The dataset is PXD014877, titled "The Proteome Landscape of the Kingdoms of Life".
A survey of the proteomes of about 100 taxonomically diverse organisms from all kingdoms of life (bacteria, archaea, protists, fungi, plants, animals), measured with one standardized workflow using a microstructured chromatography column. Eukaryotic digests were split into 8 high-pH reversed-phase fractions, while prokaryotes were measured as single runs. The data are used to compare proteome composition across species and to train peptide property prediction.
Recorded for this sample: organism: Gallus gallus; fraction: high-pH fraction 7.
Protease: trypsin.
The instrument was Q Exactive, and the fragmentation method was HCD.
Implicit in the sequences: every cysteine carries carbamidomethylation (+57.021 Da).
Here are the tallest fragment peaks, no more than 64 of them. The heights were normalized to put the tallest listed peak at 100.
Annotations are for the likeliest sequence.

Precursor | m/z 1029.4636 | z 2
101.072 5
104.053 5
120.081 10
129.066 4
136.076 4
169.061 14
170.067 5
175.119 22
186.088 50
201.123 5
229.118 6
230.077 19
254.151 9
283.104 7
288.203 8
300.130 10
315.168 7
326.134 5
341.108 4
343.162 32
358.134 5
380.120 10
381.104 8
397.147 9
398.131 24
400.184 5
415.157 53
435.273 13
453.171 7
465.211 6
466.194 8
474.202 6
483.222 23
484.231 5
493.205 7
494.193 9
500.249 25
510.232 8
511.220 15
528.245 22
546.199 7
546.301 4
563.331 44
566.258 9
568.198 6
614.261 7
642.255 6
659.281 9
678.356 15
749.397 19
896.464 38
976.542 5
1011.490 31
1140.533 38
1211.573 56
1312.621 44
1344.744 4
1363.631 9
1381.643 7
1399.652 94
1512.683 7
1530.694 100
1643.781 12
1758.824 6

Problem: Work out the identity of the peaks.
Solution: 175.119 = y1, 288.203 = y2, 435.273 = y3, 563.331 = y4, 678.356 = y5, 749.397 = y6, 896.464 = y7, 1011.490 = y8, 1140.533 = y9, 1211.573 = y10, 1312.621 = y11, 1399.652 = y12, 1530.694 = y13, 1643.781 = y14, 186.088 = b2, 300.130 = b3, 415.157 = b4, 528.245 = b5, 659.281 = b6, 546.301 = y4-NH3, 1381.643 = y12-H2O, 1512.683 = y13-H2O, 169.061 = b2-NH3, 283.104 = b3-NH3, 397.147 = b4-H2O, 398.131 = b4-NH3, 510.232 = b5-H2O, 511.220 = b5-NH3, 642.255 = b6-NH3, 500.249 = a5, 201.123 = internal-DI-CO, 229.118 = internal-DI, 230.077 = internal-ND, 343.162 = internal-NDI, 358.134 = internal-QND, 474.202 = internal-NDIM, 101.072 = imm Q, 104.053 = imm M, 120.081 = imm F

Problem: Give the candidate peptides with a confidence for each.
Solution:
#1 GQNDIMSTAEDFADQFLR (99%)